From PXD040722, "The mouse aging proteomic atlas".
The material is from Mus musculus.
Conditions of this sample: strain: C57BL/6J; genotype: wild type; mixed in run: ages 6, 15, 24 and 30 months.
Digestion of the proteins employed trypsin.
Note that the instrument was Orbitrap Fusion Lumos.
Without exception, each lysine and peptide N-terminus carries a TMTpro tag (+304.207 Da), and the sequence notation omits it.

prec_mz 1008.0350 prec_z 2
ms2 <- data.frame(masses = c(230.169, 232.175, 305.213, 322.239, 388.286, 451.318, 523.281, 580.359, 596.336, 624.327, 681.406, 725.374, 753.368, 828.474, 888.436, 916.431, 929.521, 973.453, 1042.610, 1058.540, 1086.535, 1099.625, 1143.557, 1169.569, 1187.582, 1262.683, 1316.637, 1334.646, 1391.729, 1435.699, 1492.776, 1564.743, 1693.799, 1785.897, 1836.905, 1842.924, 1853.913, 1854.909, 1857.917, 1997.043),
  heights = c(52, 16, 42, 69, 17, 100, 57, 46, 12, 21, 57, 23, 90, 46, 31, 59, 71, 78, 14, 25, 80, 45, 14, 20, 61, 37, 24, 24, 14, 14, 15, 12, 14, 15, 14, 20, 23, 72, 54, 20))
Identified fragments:
intact tag	305.213
y1	451.318
b1	523.281
y2	580.359
a2	596.336
b2	624.327
y3	681.406
a3	725.374
b3	753.368
y4	828.474
a4	888.436
b4	916.431
y5	929.521
b5	973.453
y6	1042.610
a6	1058.540
b6	1086.535
y7	1099.625
b7-H2O	1169.569
b7	1187.582
y8	1262.683
b8-H2O	1316.637
b8	1334.646
y9	1391.729
b9	1435.699
y10	1492.776
b10	1564.743
Peptide: W[Dioxidation]TEYGLTFTEK (fairly high)
Precursor error: +0.5 ppm
Share of listed intensity explained: 74%
Bond coverage: 10 of 10
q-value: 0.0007
Taxon: Mus musculus
Precursor neutral mass: 2014.055 Da